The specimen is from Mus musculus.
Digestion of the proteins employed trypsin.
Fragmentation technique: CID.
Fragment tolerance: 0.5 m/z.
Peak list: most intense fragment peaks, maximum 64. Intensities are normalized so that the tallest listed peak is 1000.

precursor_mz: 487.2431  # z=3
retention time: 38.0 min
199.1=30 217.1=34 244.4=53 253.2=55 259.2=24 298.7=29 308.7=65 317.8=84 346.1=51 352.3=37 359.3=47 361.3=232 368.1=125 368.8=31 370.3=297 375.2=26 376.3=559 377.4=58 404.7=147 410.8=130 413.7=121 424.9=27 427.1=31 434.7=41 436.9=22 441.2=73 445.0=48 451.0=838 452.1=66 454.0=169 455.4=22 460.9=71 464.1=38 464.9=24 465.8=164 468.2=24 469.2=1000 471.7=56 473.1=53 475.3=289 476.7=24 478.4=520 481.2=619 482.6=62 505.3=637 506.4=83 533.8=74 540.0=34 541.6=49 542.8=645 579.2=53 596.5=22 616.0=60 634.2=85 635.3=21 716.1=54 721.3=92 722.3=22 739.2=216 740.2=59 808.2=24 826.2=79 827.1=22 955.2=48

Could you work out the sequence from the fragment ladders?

The precursor at m/z 487.2431, charge 3+, has a neutral mass of 1458.707 Da.

Reading from the C-terminal end, the y series starts at water plus a proton (19.018):
y1 376.3: +357.3 = K(+229.16)
y2 505.3: +129.0 = E
y3 634.2: +128.9 = E
y4 721.3: +87.1 = S
From the last y ion to the whole peptide (MH+): 738.4 = residues not identified by this step

b ladder (N-terminus first), start = proton (1.007):
b ion 579.2: +578.2 = tentatively W + Y, after taking off the terminal +229.16, order unknown
b ion 739.2: +160.0 = C(+57.02)
b ion 826.2: +87.0 = S
b ion 955.2: +129.0 = E
Remaining mass between the last b ion and MH+ - H2O: 486.5 = tentatively E + K(+229.16), order unknown

The steps fix [578.2]C(+57.02)SEEK(+229.16), where a mass stands for residues that they leave open.

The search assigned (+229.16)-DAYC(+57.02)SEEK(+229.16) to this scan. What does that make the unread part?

(+229.16)-DAY weighs 578.290, for the gap of 578.2.
Total: 1458.707 Da calculated, 1458.707 Da from the precursor.

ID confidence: confident
Explained peaks:
469.2,b_6-H2O++
542.8,b_7++
505.3,y_2
481.2,parent-H2O+++
376.3,y_1
478.4,b_6++
370.3,b_4++
361.3,y_4++ or b_4-H2O++
739.2,b_4
404.7,b_5-H2O++
413.7,b_5++
721.3,y_4
634.2,y_3
317.8,y_3++
506.4,y_2 isotope
826.2,b_5
441.2,y_5++
740.2,b_4 isotope
377.4,y_1 isotope
579.2,b_3
955.2,b_6
827.1,b_5 isotope
722.3,y_4 isotope
635.3,y_3 isotope